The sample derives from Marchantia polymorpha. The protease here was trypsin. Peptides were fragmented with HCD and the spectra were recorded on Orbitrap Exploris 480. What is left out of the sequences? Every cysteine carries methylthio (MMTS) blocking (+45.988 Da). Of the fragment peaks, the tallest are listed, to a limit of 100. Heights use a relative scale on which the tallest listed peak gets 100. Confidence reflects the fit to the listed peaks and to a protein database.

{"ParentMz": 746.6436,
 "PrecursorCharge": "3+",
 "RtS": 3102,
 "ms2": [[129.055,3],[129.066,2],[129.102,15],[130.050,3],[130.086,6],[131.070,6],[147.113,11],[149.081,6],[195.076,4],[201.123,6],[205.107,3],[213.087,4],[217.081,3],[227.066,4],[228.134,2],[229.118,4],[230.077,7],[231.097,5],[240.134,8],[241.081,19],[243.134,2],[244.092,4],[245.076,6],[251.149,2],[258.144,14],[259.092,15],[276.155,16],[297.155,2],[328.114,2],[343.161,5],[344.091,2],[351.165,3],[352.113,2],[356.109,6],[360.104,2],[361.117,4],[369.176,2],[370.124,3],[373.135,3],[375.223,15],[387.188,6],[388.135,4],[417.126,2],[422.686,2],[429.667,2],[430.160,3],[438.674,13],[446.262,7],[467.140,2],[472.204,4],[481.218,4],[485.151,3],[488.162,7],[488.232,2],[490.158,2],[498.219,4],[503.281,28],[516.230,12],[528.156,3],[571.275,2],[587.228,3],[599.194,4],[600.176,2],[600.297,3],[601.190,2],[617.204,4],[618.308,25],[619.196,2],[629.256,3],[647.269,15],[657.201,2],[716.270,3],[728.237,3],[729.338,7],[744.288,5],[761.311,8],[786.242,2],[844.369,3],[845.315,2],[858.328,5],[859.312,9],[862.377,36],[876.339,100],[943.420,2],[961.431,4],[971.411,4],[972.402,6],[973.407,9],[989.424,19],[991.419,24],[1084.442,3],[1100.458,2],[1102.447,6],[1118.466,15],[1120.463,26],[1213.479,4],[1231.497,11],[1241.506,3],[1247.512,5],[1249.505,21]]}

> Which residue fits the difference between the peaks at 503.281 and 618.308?
Gap of 115.027 observed, consistent with residue mass 115.027 for aspartate (D).

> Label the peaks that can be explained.
y1 +K 147.113; y2 +E 276.155; y3 +V 375.223; y4 +A 446.262; y5 +G 503.281; y6 +D 618.308; y8 +DE 862.377; y9 +E 991.419; y10 +E 1120.463; y11 +E 1249.505; b2 +KE 258.144; b3 +E 387.188; b4 +E 516.230; b5 +M 647.269; b6 +N 761.311; b7 +D 876.339; b7^2 438.674; b8 +I 989.424; b9 +E 1118.466; b10 +E 1247.512; y1-H2O 129.102; y1-NH3 130.086; y6-H2O 600.297; y7-H2O 729.338; y8-H2O 844.369; y8-H2O^2 422.686; y9-H2O 973.407; y10-H2O 1102.447; y11-H2O 1231.497; b2-H2O 240.134; b3-H2O 369.176; b4-H2O 498.219; b5-H2O 629.256; b6-NH3 744.288; b7-H2O 858.328; b7-NH3 859.312; b7-H2O^2 429.667; b7-NH3^2 430.160; b8-H2O 971.411; b8-NH3 972.402; b9-H2O 1100.458; a4 488.232; a8 961.431; int. GA 129.066; int. DI-CO 201.123; int. ED-CO 217.081; int. ED-H2O 227.066; int. GAV 228.134; int. DI 229.118; int. ND 230.077; int. EE-CO 231.097; int. EE-H2O 241.081; int. IE 243.134; int. DGA 244.092; int. ED 245.076; int. EE 259.092; int. NDI 343.161; int. DED 360.104; int. MND 361.117; int. EEE-H2O 370.124; int. EDGA 373.135; int. EEE 388.135; int. DEDG 417.126; int. NDIE 472.204; int. EMND 490.158

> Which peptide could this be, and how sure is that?
KEEEMNDIEEEDEDGAVEK
Probability: 99%
Other contenders: none close

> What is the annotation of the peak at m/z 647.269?
That's b5 at m/z 647.269, in other words the first 5 residues (KEEEM), charge 1+.

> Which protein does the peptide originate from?
Plant synaptotagmin (AXG93_4510s1180, A0A176WG74), residues 392 to 410 (not unique: other genes encoding it, 1).

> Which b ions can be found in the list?
b2, b3, b4, b5, b6, b7, b8, b9 and b10.

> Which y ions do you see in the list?
y1, y2, y3, y4, y5, y6, y8, y9, y10 and y11.